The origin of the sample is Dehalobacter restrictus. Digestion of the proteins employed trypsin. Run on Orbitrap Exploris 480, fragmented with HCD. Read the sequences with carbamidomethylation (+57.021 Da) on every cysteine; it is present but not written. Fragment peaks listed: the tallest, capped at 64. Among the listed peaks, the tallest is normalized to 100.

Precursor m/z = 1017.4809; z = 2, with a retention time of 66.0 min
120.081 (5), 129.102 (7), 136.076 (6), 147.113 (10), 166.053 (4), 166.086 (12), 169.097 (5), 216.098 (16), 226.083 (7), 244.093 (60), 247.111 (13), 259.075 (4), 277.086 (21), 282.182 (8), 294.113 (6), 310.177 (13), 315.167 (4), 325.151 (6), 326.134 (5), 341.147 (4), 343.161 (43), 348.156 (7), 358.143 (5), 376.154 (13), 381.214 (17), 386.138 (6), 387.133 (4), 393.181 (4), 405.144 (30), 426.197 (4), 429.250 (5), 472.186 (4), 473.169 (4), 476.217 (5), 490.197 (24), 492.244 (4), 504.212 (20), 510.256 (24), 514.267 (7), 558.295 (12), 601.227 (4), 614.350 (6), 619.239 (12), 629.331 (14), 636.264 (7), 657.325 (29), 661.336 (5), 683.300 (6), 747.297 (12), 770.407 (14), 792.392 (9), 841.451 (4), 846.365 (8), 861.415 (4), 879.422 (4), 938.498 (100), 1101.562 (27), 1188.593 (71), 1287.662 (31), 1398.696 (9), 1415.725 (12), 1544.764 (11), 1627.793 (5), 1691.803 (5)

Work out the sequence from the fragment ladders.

At charge 2+, a precursor m/z of 1017.4809 gives a neutral mass of 2032.947 Da.

The y ladder begins at 19.018 (water plus a proton) and is read from the C-terminus:
y1 147.113: +128.095 = K
y2 310.177: +163.064 = Y
y3 381.214: +71.037 = A
y4 510.256: +129.042 = E
y5 657.325: +147.069 = F
y6 770.407: +113.082 = L/I
y7 841.451: +71.044 = A
y8 938.498: +97.047 = P
y9 1101.562: +163.064 = Y
y10 1188.593: +87.031 = S
y11 1287.662: +99.069 = V
y12 1415.725: +128.063 = Q
y13 1544.764: +129.039 = E
y14 1691.803: +147.039 = M(+15.99)
Intact peptide (MH+) less the final y ion: 342.15 = an unresolved gap

b ions read from the N-terminal end; the starting point is a proton (1.007):
b2 244.093: +243.086 = a gap, perhaps D + Q, or E + N, or G + W
b3 343.161: +99.068 = V
b4 490.197: +147.036 = M(+15.99)
b5 619.239: +129.042 = E
b6 747.297: +128.058 = Q
b7 846.365: +99.068 = V

Together the steps give {243.086}VM(ox)EQVSYPALFEAYK, with each open stretch written as its mass. L stands for leucine or isoleucine, which have the same mass.

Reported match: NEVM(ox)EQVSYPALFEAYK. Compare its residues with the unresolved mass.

NE accounts for the 243.086 gap (calc. 243.086).
The peptide's calculated mass is 2032.945 Da.

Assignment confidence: 99%
Peak assignments:
120.081 immonium F
129.102 y(1)-H2O
136.076 immonium Y
147.113 y(1)
169.097 internal PA
216.098 a(2)
226.083 b(2)-H2O
244.093 b(2)
247.111 internal VM(ox)
259.075 internal M(ox)E-H2O
277.086 internal M(ox)E
282.182 internal PAL
310.177 y(2)
315.167 a(3)
325.151 b(3)-H2O
326.134 b(3)-NH3
343.161 b(3)
348.156 internal SYP
358.143 internal EVM(ox)-H2O
376.154 internal EVM(ox)
381.214 y(3)
387.133 internal M(ox)EQ-H2O
405.144 internal M(ox)EQ
426.197 b(4)-CH4SO
429.250 internal PALF
472.186 b(4)-H2O
473.169 b(4)-NH3
490.197 b(4)
492.244 y(4)-H2O
504.212 internal VM(ox)EQ
510.256 y(4)
558.295 internal PALFE
601.227 b(5)-H2O
619.239 b(5)
629.331 internal PALFEA
657.325 y(5)
683.300 b(6)-CH4SO
747.297 b(6)
770.407 y(6)
841.451 y(7)
846.365 b(7)
938.498 y(8)
1101.562 y(9)
1188.593 y(10)
1287.662 y(11)
1398.696 y(12)-NH3
1415.725 y(12)
1544.764 y(13)
1627.793 y(14)-CH4SO
1691.803 y(14)